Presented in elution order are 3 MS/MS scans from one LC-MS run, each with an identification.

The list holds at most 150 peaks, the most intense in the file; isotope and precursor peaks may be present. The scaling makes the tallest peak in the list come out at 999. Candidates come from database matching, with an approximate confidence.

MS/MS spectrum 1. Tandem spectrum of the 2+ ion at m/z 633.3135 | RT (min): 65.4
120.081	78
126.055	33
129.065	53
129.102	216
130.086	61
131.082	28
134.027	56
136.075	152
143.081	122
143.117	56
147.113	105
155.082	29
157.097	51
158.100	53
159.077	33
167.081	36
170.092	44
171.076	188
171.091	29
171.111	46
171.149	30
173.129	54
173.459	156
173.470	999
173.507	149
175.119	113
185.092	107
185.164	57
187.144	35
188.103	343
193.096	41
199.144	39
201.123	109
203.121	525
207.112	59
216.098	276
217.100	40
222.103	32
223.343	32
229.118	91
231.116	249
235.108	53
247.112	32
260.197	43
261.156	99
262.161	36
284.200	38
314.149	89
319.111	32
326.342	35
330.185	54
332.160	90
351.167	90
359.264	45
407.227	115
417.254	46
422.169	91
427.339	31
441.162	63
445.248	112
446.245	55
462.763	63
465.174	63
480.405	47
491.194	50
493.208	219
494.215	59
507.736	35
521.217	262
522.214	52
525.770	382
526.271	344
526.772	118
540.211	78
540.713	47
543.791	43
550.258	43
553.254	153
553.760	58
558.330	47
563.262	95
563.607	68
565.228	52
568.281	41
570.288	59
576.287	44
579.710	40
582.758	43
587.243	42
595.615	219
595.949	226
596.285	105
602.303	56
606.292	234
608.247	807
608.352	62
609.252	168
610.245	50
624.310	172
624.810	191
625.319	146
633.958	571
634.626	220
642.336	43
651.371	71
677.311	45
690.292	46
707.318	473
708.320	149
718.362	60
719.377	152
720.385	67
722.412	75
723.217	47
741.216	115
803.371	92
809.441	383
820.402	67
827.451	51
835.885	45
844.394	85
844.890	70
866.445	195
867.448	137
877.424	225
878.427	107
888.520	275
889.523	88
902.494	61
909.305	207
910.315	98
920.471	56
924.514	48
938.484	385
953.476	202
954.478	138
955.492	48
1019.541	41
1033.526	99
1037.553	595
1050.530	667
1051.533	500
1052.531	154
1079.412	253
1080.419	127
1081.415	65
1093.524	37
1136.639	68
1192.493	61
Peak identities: 120.081 is F immonium | 129.102 is y1-18 | 130.086 is y1-17 | 147.113 is y1 | 188.103 is a2 | 216.098 is b2 | 217.100 is b2 iso1 | 261.156 is y2 | 262.161 is y2 iso1 | 314.149 is int. PSF-18 | 332.160 is int. PSF | 422.169 is y3 | 445.248 is int. PSFL | 493.208 is y4 | 494.215 is y4 iso1 | 525.770 is y9^2 | 526.271 is y9^2 iso1 | 526.772 is y9^2 iso2 | 558.330 is int. PSFLI | 576.287 is y10^2 | 606.292 is y5 | 624.310 is prec-18^2 | 624.810 is prec-18^2 iso1 | 719.377 is y6 | 720.385 is y6 iso1 | 866.445 is y7 | 867.448 is y7 iso1 | 953.476 is y8 | 954.478 is y8 iso1 | 1050.530 is y9 | 1051.533 is y9 iso1 | 1052.531 is y9 iso2
Suggested sequence: NTPSFLIAC[+58.0055]NK, firm, 99%

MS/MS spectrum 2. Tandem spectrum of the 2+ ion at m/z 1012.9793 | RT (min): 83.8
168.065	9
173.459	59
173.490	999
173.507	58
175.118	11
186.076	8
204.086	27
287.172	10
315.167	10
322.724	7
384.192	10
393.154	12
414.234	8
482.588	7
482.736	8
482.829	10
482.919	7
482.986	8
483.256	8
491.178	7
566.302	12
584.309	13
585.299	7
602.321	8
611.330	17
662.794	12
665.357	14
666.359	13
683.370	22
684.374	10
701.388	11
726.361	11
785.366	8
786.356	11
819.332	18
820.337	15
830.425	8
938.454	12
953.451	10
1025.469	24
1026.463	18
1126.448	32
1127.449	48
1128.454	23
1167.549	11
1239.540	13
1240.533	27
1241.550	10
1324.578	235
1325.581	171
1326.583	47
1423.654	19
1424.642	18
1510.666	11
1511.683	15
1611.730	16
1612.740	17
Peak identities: 175.118 is y1 | 287.172 is a4 | 315.167 is b4 | 414.234 is b5 | 584.309 is b7-18 | 602.321 is b7 | 611.330 is y5 | 662.794 is y12^2 | 683.370 is b8-18 | 684.374 is b8-18 iso1 | 701.388 is b8 | 726.361 is y6 | 1025.469 is y9 | 1026.463 is y9 iso1 | 1324.578 is y12 | 1325.581 is y12 iso1 | 1326.583 is y12 iso2 | 1423.654 is y13 | 1510.666 is y14 | 1611.730 is y15 | 1612.740 is y15 iso1
Suggested sequence: GTGVVTSVPSDSPDDFAAFR, good, 90%

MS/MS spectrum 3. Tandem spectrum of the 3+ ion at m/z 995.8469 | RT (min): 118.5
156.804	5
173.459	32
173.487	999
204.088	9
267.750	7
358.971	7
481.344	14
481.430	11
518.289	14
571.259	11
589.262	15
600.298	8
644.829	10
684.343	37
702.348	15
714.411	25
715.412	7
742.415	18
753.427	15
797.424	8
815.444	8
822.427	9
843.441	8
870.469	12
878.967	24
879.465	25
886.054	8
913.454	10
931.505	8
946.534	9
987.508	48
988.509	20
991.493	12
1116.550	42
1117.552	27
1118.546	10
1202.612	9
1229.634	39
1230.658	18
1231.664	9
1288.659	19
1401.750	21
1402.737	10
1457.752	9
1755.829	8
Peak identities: 518.289 is y4 | 600.298 is b12-18^2 | 644.829 is b13^2 | 714.411 is y6 | 715.412 is y6 iso1 | 742.415 is b7 | 822.427 is b16^2 | 878.967 is b17^2 | 879.465 is b17^2 iso1 | 913.454 is y8-17 | 987.508 is y9 | 988.509 is y9 iso1 | 1116.550 is y10 | 1117.552 is y10 iso1 | 1118.546 is y10 iso2 | 1229.634 is y11 | 1288.659 is b13 | 1401.750 is b14
Suggested sequence: KADLNSITESSAALQNLIEGSEPVLEEK, good, 90%

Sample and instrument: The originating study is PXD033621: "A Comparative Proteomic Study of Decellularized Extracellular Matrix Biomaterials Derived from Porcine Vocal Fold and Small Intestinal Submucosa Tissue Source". Species sampled: Sus scrofa. Sample conditions: material: vocal fold; treatment: decellularized. Digested with trypsin. The instrument used was Orbitrap Fusion.